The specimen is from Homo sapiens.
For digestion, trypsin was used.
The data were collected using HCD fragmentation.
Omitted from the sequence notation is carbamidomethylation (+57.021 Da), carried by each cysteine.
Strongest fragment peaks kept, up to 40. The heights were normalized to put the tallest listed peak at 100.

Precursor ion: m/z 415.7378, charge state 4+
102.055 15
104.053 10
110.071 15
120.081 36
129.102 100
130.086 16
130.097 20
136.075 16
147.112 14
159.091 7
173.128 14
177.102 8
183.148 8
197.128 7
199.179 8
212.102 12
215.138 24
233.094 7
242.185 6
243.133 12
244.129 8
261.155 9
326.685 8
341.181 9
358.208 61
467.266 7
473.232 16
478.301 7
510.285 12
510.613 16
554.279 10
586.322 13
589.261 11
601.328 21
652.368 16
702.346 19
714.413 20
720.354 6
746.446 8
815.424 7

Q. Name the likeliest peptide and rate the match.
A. LEEGKYLILKDPNK, 99%

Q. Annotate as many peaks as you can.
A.
| m/z | ion |
|---|---|
| 102.055 | imm(E) |
| 129.102 | y1-H2O |
| 130.086 | y1-NH3 |
| 136.075 | imm(Y) |
| 147.112 | y1 |
| 212.102 | internal PN |
| 215.138 | a2 |
| 242.185 | internal LK |
| 243.133 | b2 |
| 244.129 | y2-NH3 |
| 261.155 | y2 |
| 341.181 | y3-NH3 |
| 358.208 | y3 |
| 467.266 | b12+++ |
| 473.232 | y4 |
| 601.328 | y5 |
| 702.346 | b6-H2O |
| 714.413 | y6 |
| 720.354 | b6 |
| 815.424 | b7-H2O |

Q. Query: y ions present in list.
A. y1, y2, y3, y4, y5 and y6.

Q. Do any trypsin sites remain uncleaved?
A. 2, after K5 and K10.

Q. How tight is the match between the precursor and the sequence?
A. Computed m/z 415.7384, giving -1.3 ppm error.